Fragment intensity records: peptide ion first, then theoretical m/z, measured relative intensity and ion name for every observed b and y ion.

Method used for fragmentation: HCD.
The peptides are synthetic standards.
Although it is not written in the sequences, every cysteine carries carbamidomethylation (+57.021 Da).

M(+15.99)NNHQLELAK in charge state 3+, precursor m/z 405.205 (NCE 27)
147.113,100 "y1"
166.121,5 "y3²⁺"
218.150,79 "y2"
257.097,9 "b4²⁺"
262.086,11 "b2"
287.184,5 "y5²⁺"
321.127,19 "b5²⁺"
331.234,92 "y3"
351.213,7 "y6²⁺"
376.129,9 "b3"
377.669,4 "b6²⁺"
419.743,34 "y7²⁺"
442.190,12 "b7²⁺"
460.277,77 "y4"
476.764,43 "y8²⁺"
498.732,1 "b8²⁺"
513.187,14 "b4"
533.786,42 "y9²⁺"
573.361,53 "y5"
641.246,9 "b5"
701.419,21 "y6"
754.330,4 "b6"
838.478,4 "y7"
883.373,12 "b7"
996.457,2 "b8"

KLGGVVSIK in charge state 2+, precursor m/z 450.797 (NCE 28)
147.113,43 "y1"
242.186,11 "b2"
260.197,11 "y2"
299.208,3 "b3"
321.203,2 "b7²⁺"
347.229,21 "y3"
446.297,10 "y4"
455.298,7 "b5"
545.366,2 "y5"
554.366,10 "b6"
602.387,4 "y6"
641.398,25 "b7"
659.409,100 "y7"
754.482,21 "b8"
772.493,69 "y8"

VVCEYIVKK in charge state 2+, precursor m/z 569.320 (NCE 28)
147.113,8 "y1"
199.144,24 "b2"
275.208,11 "y2"
359.175,5 "b3"
374.276,8 "y3"
470.252,37 "y7²⁺"
487.360,3 "y4"
488.217,2 "b4"
519.786,27 "y8²⁺"
650.424,12 "y5"
651.281,3 "b5"
764.365,5 "b6"
779.466,16 "y6"
939.497,100 "y7"
1038.565,10 "y8"

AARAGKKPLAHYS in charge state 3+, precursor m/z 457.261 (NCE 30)
106.050,3 "y1"
143.081,3 "b2"
269.113,21 "y2"
278.172,3 "b6²⁺"
299.183,5 "b3"
342.219,55 "b7²⁺"
344.177,42 "y6²⁺"
370.220,2 "b4"
390.746,2 "b8²⁺"
406.172,11 "y3"
408.224,6 "y7²⁺"
427.241,7 "b5"
447.288,3 "b9²⁺"
477.209,8 "y4"
482.806,6 "b10²⁺"
551.336,100 "b11²⁺"
555.336,67 "b6"
590.293,8 "y5"
632.867,2 "b12²⁺"
683.431,33 "b7"
687.346,44 "y6"
964.605,2 "b10"

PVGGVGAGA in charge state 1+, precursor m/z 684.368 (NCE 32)
147.076,10 "y2"
197.128,44 "b2"
218.114,11 "y3"
254.150,21 "b3"
275.135,18 "y4"
311.171,100 "b4"
410.240,75 "b5"
467.261,20 "b6"
488.246,22 "y7"
538.298,32 "b7"

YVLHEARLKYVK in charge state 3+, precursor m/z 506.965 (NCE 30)
147.113,7 "y1"
246.181,4 "y2"
263.139,22 "b2"
376.223,2 "b3"
409.245,4 "y3"
439.285,8 "y7²⁺"
503.806,7 "y8²⁺"
513.282,1 "b4"
555.825,15 "b9²⁺"
572.335,40 "y9²⁺"
628.877,100 "y10²⁺"
637.356,5 "b10²⁺"
642.325,2 "b5"
678.411,21 "y11²⁺"
686.890,5 "b11²⁺"
877.562,2 "y7"
1006.604,4 "y8"
1110.642,4 "b9"